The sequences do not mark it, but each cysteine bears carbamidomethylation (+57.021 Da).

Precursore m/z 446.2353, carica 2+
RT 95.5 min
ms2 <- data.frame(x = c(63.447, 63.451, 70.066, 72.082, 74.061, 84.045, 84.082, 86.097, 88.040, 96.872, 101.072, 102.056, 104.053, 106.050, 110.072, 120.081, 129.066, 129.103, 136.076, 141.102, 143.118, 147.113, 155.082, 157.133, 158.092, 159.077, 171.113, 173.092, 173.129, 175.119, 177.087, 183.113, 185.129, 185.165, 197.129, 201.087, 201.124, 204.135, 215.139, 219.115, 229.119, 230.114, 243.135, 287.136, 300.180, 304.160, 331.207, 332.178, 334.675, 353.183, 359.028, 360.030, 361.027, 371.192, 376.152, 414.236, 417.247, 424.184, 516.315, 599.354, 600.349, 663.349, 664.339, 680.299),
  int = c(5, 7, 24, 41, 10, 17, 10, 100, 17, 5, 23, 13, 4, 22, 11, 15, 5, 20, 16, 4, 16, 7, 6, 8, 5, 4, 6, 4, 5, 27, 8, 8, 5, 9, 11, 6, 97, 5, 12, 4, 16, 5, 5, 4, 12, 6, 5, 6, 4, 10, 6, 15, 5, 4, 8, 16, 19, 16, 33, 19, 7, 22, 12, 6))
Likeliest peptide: DLM[Oxidation]VIER (prob. 0.98)
Modified residues: oxidation on M3; Formula: C37H66N10O13S; Calculated mass: 890.4532 Da; Precursor mass error: +3.2 ppm; Cleavages seen: 5 of 6; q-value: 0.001; Neutral mass: 890.456 Da; Order taken from the database: D1-L2
Explained peaks: {"y1": 175.119, "y2": 304.160, "y3": 417.247, "y4": 516.315, "y5": 663.349, "y5 2+": 332.178, "b2": 229.119, "b3": 376.152, "y1-NH3": 158.092, "y2-NH3": 287.136, "y5-CH4SO": 599.354, "y5-CH4SO 2+": 300.180, "a1": 88.040, "a2": 201.124, "precursor-CH4SO 2+": 414.236, "int(IE-CO)": 215.139, "int(IE)": 243.135, "immonium V": 72.082, "immonium E-H2O": 84.045, "immonium L/I": 86.097, "immonium E": 102.056, "immonium M": 104.053}

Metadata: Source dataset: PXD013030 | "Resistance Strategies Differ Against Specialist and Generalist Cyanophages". Sample conditions: organism: Synechococcus; treatment: cyanophage infection. The enzyme used for digestion was trypsin. MS2 spectra: HCD, acquired on Q Exactive.